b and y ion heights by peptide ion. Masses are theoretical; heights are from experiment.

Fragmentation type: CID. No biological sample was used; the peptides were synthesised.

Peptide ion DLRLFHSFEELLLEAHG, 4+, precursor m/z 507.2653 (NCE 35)
[193.113,1] [b3^2]
[207.093,1] [y4^2]
[213.098,2] [y2]
[229.118,1] [b2]
[263.635,10] [y5^2]
[284.135,3] [y3]
[320.177,9] [y6^2]
[323.190,1] [b5^2]
[339.515,1] [b8^3]
[382.529,1] [b9^3]
[385.219,1] [b3]
[413.178,18] [y4]
[425.544,2] [b10^3]
[441.240,1] [y8^2]
[461.230,2] [y12^3]
[463.238,9] [b11^3]
[498.303,9] [b4]
[500.933,1] [b12^3]
[505.761,1] [y9^2]
[526.262,39] [y5]
[538.628,15] [b13^3]
[573.291,2] [b9^2]
[579.295,1] [y10^2]
[581.642,5] [b14^3]
[599.981,1] [y15^3]
[605.321,1] [b15^3]
[622.812,1] [y11^2]
[637.676,27] [y16^3]
[637.812,27] [b10^2]
[639.346,12] [y6]
[645.372,1] [b5]
[651.007,2] [b16^3]
[691.341,1] [y12^2]
[694.354,100] [b11^2]
[750.896,45] [b12^2]
[782.431,1] [b6]
[807.438,1] [b13^2]
[821.417,1] [y14^2]
[869.463,1] [b7]
[881.473,1] [y8]
[899.468,1] [y15^2]
[907.478,1] [b15^2]
[956.010,1] [y16^2]
[1145.574,1] [b9]
[1387.700,1] [b11]

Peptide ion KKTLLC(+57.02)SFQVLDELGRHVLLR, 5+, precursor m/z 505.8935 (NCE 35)
[175.119,2] [y1]
[195.476,1] [b5^3]
[201.147,1] [y3^2]
[213.143,1] [y5^3]
[236.168,1] [b4^2]
[250.681,1] [y4^2]
[257.197,1] [b2]
[265.177,1] [y6^3]
[277.830,1] [b7^3]
[284.184,2] [y7^3]
[288.203,3] [y2]
[292.710,1] [b5^2]
[319.211,1] [y5^2]
[321.879,4] [y8^3]
[358.245,1] [b3]
[364.893,6] [y9^3]
[369.539,4] [b9^3]
[372.725,3] [b6^2]
[397.261,1] [y6^2]
[401.287,6] [y3]
[402.562,2] [b10^3]
[403.235,17] [y10^3]
[416.241,4] [b7^2]
[425.772,16] [y7^2]
[440.257,1] [b11^3]
[471.329,2] [b4]
[473.953,3] [y12^3]
[478.599,3] [b12^3]
[482.314,17] [y8^2]
[489.776,11] [b8^2]
[500.355,1] [y4]
[516.639,2] [y13^3]
[546.835,21] [y9^2]
[553.805,20] [b9^2]
[565.662,5] [y14^3]
[584.413,4] [b5]
[594.672,43] [y15^3]
[603.339,61] [b10^2]
[604.349,100] [y10^2]
[630.349,3] [b16^3]
[637.414,4] [y5]
[659.881,5] [b11^2]
[660.891,54] [y11^2]
[676.035,5] [b17^3]
[685.710,1] [y17^3]
[709.058,3] [b18^3]
[710.425,13] [y12^2]
[717.395,8] [b12^2]
[723.405,1] [y18^3]
[744.444,1] [b6]
[746.752,1] [b19^3]
[757.088,1] [y19^3]
[774.454,4] [y13^2]
[781.916,9] [b13^2]
[784.447,1] [b20^3]
[793.516,1] [y6]
[799.786,1] [y20^3]
[831.476,1] [b7]
[838.458,1] [b14^2]
[847.989,1] [y14^2]
[850.537,1] [y7]
[891.505,1] [y15^2]
[945.019,1] [b16^2]
[963.621,1] [y8]
[971.520,1] [y16^2]
[978.544,1] [b8]
[1013.549,1] [b17^2]
[1028.062,1] [y17^2]
[1092.664,1] [y9]
[1106.603,1] [b9]
[1119.625,1] [b19^2]
[1176.167,1] [b20^2]
[1199.175,1] [y20^2]
[1207.691,1] [y10]

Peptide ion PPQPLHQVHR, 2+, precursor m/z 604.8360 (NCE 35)
[175.119,5] [y1]
[195.113,1] [b2]
[312.178,5] [y2]
[323.171,18] [b3]
[338.686,3] [y5^2]
[395.228,3] [y6^2]
[399.716,2] [b7^2]
[411.246,8] [y3]
[420.224,2] [b4]
[443.754,17] [y7^2]
[507.783,5] [y8^2]
[517.780,4] [b9^2]
[533.308,10] [b5]
[539.305,16] [y4]
[556.310,85] [y9^2]
[670.367,5] [b6]
[676.364,17] [y5]
[789.448,7] [y6]
[798.426,4] [b7]
[886.501,100] [y7]
[897.494,7] [b8]
[1014.559,9] [y8]
[1034.553,22] [b9]
[1111.612,4] [y9]